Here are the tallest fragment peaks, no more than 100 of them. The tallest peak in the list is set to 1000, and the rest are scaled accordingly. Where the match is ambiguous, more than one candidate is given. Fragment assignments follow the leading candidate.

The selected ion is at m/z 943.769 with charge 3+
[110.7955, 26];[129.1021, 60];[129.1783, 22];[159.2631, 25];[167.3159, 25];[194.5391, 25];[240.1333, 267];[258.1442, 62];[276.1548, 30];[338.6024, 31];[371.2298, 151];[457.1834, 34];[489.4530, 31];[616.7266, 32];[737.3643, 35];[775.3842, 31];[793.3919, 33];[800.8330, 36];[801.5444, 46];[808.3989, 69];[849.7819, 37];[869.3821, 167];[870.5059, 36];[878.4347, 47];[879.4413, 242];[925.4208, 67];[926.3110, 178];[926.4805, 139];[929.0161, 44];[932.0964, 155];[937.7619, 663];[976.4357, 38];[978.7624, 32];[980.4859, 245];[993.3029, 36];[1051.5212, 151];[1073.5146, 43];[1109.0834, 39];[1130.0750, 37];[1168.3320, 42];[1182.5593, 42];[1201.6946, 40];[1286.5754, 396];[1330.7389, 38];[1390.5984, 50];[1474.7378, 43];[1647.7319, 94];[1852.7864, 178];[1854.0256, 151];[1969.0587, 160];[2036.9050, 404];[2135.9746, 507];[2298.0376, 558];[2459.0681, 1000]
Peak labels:
276.1548 y2 +EK
737.3643 y7
808.3989 y8 +A
879.4413 y9 +A
980.4859 y10 +T
1051.5212 y11 +A
1182.5593 y12 +M
869.3821 y16 2+
1852.7864 y17 +D
2036.9050 y19 +AL
2135.9746 y20 +V
2459.0681 y22 +C[+57.0215]Y
1286.5754 y23 2+ +L
258.1442 b2 +EK
371.2298 b3 +L
793.3919 b6 +C[+57.0215]YV
1647.7319 b13
129.1021 y1-H2O
240.1333 b2-H2O
775.3842 b6-H2O
937.7619 prec-H2O 3+
Match: EKLC[+57.0215]YVALDFEQEMATAASSSSLEK plus a sodium ion in place of a proton (+21.982 Da), site not determined
Probability: 0.90
Other contenders: -

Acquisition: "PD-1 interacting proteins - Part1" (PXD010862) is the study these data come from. organism=Mus musculus. Proteolysis was carried out with trypsin. The instrument used was Orbitrap Fusion Lumos. Processing: isotope clusters collapsed and converted to charge 1; other peaks left as measured.